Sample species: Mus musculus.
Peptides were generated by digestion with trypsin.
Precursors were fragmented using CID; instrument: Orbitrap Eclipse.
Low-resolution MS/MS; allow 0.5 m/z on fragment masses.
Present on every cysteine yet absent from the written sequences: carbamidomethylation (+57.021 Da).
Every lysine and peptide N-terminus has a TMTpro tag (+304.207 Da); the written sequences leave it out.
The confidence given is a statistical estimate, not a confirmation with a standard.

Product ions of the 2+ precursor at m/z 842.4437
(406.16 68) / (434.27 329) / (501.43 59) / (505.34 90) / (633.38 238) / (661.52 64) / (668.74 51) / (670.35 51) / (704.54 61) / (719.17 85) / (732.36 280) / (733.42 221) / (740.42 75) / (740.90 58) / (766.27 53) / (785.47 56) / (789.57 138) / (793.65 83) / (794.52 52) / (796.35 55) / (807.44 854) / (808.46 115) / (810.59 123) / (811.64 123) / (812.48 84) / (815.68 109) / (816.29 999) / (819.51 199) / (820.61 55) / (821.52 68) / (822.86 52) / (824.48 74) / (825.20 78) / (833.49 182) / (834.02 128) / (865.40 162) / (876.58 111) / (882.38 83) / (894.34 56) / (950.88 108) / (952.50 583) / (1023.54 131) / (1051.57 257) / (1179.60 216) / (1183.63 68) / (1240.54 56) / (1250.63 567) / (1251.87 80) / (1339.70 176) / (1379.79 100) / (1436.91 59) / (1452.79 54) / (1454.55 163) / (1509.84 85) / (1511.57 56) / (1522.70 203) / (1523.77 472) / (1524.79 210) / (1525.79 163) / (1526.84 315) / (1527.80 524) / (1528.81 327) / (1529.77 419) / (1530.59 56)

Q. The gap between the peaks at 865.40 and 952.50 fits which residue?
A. The spacing of 87.10 matches serine (S), whose residue mass is 87.03.

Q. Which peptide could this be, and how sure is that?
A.
1. EAQVSGFCGVLGR [99%]

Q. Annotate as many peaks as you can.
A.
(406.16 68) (a1) / (434.27 329) (b1) / (501.43 59) (y5) / (505.34 90) (b2) / (633.38 238) (b3) / (661.52 64) (none) / (668.74 51) (none) / (670.35 51) (none) / (704.54 61) (a4) / (719.17 85) (none) / (732.36 280) (b4) / (733.42 221) (none) / (740.42 75) (none) / (740.90 58) (none) / (766.27 53) (none) / (785.47 56) (none) / (789.57 138) (none) / (793.65 83) (none) / (794.52 52) (none) / (796.35 55) (none) / (807.44 854) (none) / (808.46 115) (y7) / (810.59 123) (none) / (811.64 123) (none) / (812.48 84) (none) / (815.68 109) (none) / (816.29 999) (none) / (819.51 199) (b5) / (820.61 55) (b5 M+1) / (821.52 68) (none) / (822.86 52) (none) / (824.48 74) (none) / (825.20 78) (none) / (833.49 182) (precursor-H2O++) / (834.02 128) (none) / (865.40 162) (y8) / (876.58 111) (b6) / (882.38 83) (none) / (894.34 56) (none) / (950.88 108) (none) / (952.50 583) (y9) / (1023.54 131) (b7) / (1051.57 257) (y10) / (1179.60 216) (y11) / (1183.63 68) (b8) / (1240.54 56) (b9) / (1250.63 567) (y12) / (1251.87 80) (none) / (1339.70 176) (b10) / (1379.79 100) (none) / (1436.91 59) (none) / (1452.79 54) (b11) / (1454.55 163) (none) / (1509.84 85) (b12) / (1511.57 56) (none) / (1522.70 203) (none) / (1523.77 472) (none) / (1524.79 210) (none) / (1525.79 163) (none) / (1526.84 315) (none) / (1527.80 524) (none) / (1528.81 327) (none) / (1529.77 419) (none) / (1530.59 56) (none)

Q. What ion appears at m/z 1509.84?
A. m/z 1509.84 represents b12, namely the first 12 residues (EAQVSGFCGVLG), charge 1+.

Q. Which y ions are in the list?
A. y5, y7, y8, y9, y10, y11 and y12.

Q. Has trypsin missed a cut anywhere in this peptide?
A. None were missed.